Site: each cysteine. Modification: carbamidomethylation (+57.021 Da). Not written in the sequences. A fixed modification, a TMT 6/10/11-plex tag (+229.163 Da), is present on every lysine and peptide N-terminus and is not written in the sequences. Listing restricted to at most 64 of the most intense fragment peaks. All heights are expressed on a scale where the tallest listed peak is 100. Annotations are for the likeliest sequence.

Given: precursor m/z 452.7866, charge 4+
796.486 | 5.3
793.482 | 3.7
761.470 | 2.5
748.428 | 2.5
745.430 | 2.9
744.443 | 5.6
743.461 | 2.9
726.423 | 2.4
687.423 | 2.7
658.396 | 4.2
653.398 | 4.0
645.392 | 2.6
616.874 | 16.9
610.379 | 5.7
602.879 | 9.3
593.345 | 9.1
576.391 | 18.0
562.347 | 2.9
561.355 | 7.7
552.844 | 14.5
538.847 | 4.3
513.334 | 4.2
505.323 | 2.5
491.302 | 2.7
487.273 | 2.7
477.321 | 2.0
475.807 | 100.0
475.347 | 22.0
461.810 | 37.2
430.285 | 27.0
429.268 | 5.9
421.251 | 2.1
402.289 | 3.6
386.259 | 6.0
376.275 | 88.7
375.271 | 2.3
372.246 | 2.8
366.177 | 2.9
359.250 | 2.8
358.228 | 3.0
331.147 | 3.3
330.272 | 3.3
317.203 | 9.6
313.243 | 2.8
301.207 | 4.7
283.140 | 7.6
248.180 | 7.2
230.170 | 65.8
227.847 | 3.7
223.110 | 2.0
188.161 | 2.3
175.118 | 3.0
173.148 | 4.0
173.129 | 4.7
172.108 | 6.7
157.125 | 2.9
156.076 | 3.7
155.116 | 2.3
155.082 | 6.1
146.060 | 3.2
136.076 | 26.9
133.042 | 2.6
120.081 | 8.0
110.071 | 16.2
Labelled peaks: 136.076 [Y immonium] | 155.082 [int(PG)] | 230.170 [tag ion] | 283.140 [int(PGQ)] | 317.203 [b_1] | 359.250 [y_1-NH3] | 376.275 [y_1] | 402.289 [a_2] | 421.251 [y_6-NH3++] | 430.285 [b_2] | 475.347 [y_2] | 475.807 [b_4++] | 552.844 [b_6++] | 576.391 [y_3] | 593.345 [b_3] | 616.874 [b_7++] | 658.396 [b_8-H2O++] | 687.423 [y_4-NH3] | 743.461 [y_5-H2O] | 744.443 [y_5-NH3] | 761.470 [y_5]
Matches:
#1 SIYKPGQTVK (almost certain, 99%)
Chemical formula: C75[13C]12H145N16[15N]3O21; Theoretical neutral mass: 1807.1176 Da; Bonds covered: 9 of 9; Protein: Alpha-2-macroglobulin (A2M, P01023); Position in protein: 136-145; Residues the ladder does not order: none

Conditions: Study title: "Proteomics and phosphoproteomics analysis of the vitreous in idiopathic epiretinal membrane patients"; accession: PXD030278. Biological source: Homo sapiens. Experimental condition: material: vitreous humor. The proteins were cleaved with trypsin. Instrument: Orbitrap Exploris 480 (fragmentation by HCD).